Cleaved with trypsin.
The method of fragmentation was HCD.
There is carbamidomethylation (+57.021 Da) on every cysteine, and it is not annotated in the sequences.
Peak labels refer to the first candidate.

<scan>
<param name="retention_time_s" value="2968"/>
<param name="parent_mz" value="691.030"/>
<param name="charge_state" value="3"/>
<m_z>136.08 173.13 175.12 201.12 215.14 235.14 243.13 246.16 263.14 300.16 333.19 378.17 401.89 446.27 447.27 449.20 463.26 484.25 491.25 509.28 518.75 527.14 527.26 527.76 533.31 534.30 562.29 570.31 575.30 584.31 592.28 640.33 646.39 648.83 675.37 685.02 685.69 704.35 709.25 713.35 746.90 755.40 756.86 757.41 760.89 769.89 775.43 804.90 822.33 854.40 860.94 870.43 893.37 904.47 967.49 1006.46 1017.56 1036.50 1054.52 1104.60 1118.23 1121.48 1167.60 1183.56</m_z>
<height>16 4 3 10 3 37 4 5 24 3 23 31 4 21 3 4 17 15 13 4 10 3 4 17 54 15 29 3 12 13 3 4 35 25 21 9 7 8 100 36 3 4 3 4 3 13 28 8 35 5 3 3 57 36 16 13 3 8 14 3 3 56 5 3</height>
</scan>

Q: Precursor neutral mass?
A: From (m/z − 1.00728) × 3 we get 2070.068 Da.

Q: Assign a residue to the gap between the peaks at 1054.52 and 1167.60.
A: The match is leucine or isoleucine (L/I): gap 113.08, residue mass 113.08.

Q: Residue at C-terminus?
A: That is arginine (R).

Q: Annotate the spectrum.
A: 533.31 [y5+] | 713.35 [b13++] | 904.47 [y8+] | 646.39 [y6+] | 775.43 [y7+] | 648.83 [b12++] | 333.19 [y3+] | 446.27 [y4+] | 527.76 [b10++] | 967.49 [b9+] | 484.25 [b9++] | 1054.52 [b10+] | 584.31 [b11++] | 769.89 [b14++] | 575.30 [b11-H2O++] | 518.75 [b10-H2O++] | 201.12 [internal-LS] | 685.02 [precursor-H2O+++] | 1036.50 [b10-H2O+] | 804.90 [b15-NH3++] | 704.35 [b13-H2O++] | 246.16 [y2+] | 1167.60 [b11+] | 854.40 [b8+] | 527.26 [b5+] | 173.13 [internal-LS-CO] | 509.28 [y9++] | 243.13 [internal-EL] | 1104.60 [y10+] | 1017.56 [y9+] | 760.89 [b14-H2O++] | 215.14 [internal-EL-CO] | 175.12 [y1+] | 860.94 [b16-H2O++]

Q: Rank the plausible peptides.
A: GPESRPTELSLEELSISAR, 0.99

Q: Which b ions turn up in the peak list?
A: b5, b8, b9, b10, b11, b12, b13 and b14.

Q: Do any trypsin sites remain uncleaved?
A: The peptide contains none.